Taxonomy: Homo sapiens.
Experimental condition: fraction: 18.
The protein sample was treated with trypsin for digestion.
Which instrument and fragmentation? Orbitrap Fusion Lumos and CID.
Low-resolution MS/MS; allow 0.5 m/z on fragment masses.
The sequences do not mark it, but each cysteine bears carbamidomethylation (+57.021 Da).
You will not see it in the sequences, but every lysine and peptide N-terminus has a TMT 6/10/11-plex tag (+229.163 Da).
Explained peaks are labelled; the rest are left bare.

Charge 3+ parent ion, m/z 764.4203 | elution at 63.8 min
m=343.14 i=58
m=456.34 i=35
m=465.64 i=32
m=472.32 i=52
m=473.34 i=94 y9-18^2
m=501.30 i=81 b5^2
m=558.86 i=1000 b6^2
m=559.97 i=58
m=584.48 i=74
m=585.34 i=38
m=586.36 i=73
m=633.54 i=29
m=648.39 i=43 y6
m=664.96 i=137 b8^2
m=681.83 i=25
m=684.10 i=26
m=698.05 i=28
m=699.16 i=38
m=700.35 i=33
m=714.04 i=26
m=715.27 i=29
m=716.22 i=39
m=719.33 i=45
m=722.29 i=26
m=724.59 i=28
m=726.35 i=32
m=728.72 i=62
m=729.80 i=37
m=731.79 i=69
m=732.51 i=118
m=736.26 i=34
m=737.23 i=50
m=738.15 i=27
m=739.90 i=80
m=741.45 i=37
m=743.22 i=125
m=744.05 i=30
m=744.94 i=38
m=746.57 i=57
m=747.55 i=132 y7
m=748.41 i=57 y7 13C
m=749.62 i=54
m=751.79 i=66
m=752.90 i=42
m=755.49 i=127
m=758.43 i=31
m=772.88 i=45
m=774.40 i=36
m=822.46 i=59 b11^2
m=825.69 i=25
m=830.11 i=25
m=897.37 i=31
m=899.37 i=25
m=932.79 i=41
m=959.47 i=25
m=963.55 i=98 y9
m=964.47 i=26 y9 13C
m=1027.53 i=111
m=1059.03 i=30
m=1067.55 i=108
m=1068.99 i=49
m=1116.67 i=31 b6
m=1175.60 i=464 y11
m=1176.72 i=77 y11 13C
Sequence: EKLTADPDSEVATTSLR, probability 0.99
Modifications: only the fixed ones; Formula: C92[13C]8H169N23[15N]2O35; Precursor mass error: -1.4 ppm; Intensity explained: 48%; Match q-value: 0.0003; Residues the ladder does not order: E1-A5, P7-D8, S9-E10, A12-R17